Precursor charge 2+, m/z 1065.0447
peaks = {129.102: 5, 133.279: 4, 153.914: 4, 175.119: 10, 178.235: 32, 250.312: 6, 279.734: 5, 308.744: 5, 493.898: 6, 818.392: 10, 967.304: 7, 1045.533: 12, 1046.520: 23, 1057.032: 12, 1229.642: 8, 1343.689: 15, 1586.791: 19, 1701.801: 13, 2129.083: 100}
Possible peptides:
* KVTVDNENAIQVSQEALDR [strong]
Formula: C88H149N27O34
Monoisotopic mass: 2128.0760 Da
Precursor error: -0.6 ppm
Share of listed intensity explained: 63%
Bonds covered: 7 of 18
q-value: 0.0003
Precursor neutral mass: 2128.075 Da
Fragment matches:
y1	175.119
y7	818.392
y9	1045.533
y11	1229.642
y12	1343.689
y14	1586.791
y15	1701.801
prec	2129.083

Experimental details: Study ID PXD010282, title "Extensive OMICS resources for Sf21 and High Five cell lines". The study covers Spodoptera frugiperda and Trichoplusia ni. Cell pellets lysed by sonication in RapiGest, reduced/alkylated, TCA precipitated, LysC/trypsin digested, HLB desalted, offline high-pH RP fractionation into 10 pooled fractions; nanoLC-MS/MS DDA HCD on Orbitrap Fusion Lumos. Recorded for this sample: strain: High Five; material: cells; extract: tryptic peptides, high pH reversed-phase prefractionated; method: MaxQuant Andromeda peak list, HCD FTMS. Proteolysis was carried out with trypsin. The software merged each recognised isotope cluster into one peak at charge 1.